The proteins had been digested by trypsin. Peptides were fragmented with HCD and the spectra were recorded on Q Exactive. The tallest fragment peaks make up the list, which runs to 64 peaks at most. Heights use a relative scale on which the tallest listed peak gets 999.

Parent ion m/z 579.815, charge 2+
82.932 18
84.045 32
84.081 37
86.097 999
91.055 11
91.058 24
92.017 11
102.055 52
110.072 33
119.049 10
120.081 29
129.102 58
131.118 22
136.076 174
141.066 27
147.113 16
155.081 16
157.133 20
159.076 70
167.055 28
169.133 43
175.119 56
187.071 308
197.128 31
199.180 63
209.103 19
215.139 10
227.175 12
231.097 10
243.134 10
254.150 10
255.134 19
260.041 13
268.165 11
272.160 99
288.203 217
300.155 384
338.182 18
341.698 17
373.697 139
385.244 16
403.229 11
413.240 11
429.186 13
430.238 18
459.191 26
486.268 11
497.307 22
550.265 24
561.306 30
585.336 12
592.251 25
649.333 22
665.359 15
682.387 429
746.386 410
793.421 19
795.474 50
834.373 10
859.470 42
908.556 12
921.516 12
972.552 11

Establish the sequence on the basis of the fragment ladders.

For precursor m/z 579.815 and charge 2+: neutral mass 1157.615 Da.

y ions, from the C-terminus, starting at water plus a proton (19.018):
y1 175.119: +156.101 = R
y2 288.203: +113.084 = L/I
y3 403.229: +115.026 = D
y4 550.265: +147.036 = M(+15.99)
y5 649.333: +99.068 = V
y6 746.386: +97.053 = P
y7 859.470: +113.084 = L/I
y8 972.552: +113.082 = L/I
Taking the last y ion from MH+ leaves 186.07 = possibly W, or A + D, or E + G (order not shown)

Here is the b series, read from the N-terminus and starting from a proton (1.007):
b? 187.071: +186.064 = possibly W, or A + D, or E + G (order not shown)
b? 300.155: +113.084 = L/I
b? 413.240: +113.085 = L/I

From these steps alone: (186.064 Da)LLPVM(+15.99)DLR. Leu and Ile weigh the same, so both are written L.

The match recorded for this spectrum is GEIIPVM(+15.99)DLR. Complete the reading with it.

Gap 186.064 -> GE (186.064)
The whole peptide comes to 1157.611 Da, against 1157.615 measured.

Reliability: firm
Matched peaks:
84.045 → imm(E-H2O)
86.097 → imm(L/I)
102.055 → imm(E)
159.076 → a_2
169.133 → int. PV-CO
175.119 → y_1
187.071 → b_2
197.128 → int. PV
199.180 → int. II-CO
215.139 → int. EI-CO
227.175 → int. II
243.134 → int. EI
272.160 → a_3
288.203 → y_2
300.155 → b_3
341.698 → y_6-CH4SO++
373.697 → y_6++
385.244 → a_4
403.229 → y_3
413.240 → b_4
430.238 → y_7++
459.191 → int. PVM(+15.99)D
486.268 → y_4-CH4SO
550.265 → y_4
585.336 → y_5-CH4SO
649.333 → y_5
682.387 → y_6-CH4SO
746.386 → y_6
795.474 → y_7-CH4SO
859.470 → y_7
908.556 → y_8-CH4SO
972.552 → y_8